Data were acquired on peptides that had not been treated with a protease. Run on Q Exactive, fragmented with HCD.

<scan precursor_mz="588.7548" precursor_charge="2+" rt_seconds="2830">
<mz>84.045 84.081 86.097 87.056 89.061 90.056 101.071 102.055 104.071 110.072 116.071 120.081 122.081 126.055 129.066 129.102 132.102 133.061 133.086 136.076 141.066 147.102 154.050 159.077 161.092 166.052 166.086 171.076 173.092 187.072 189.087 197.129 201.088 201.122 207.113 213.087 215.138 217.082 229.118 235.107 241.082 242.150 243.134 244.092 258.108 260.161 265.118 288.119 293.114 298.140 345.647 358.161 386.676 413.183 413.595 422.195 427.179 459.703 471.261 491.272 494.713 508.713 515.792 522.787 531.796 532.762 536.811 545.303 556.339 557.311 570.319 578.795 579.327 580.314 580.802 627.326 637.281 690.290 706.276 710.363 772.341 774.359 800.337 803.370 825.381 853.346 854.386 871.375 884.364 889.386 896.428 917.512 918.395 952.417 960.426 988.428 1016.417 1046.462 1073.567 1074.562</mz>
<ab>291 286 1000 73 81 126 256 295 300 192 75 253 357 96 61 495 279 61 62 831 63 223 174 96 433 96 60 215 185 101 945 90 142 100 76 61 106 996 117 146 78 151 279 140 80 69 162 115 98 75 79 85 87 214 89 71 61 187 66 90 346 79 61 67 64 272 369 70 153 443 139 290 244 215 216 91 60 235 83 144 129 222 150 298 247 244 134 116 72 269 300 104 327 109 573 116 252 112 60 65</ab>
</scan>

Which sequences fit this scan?
  SEADM[Oxidation]RFYAA	secure

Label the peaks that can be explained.
84.045,Imm-E-H2O
90.056,y1
102.055,Imm-E
120.081,Imm-F
136.076,Imm-Y
161.092,y2
189.087,a2
217.082,b2
288.119,b3
427.179,b7^2+
508.713,b8^2+
627.326,y5
706.276,b6
710.363,y6-CH4SO
774.359,y6
853.346,b7
871.375,y7-H2O
889.386,y7
896.428,y8-CH4SO
952.417,b8-CH4SO
960.426,y8
1016.417,b8

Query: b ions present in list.
b2, b3, b6, b7 and b8.

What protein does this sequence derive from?
Beta-adrenergic receptor kinase 1 (GRK2, P25098), residues 290 to 299.

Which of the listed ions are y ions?
y1, y2, y5, y6, y7 and y8.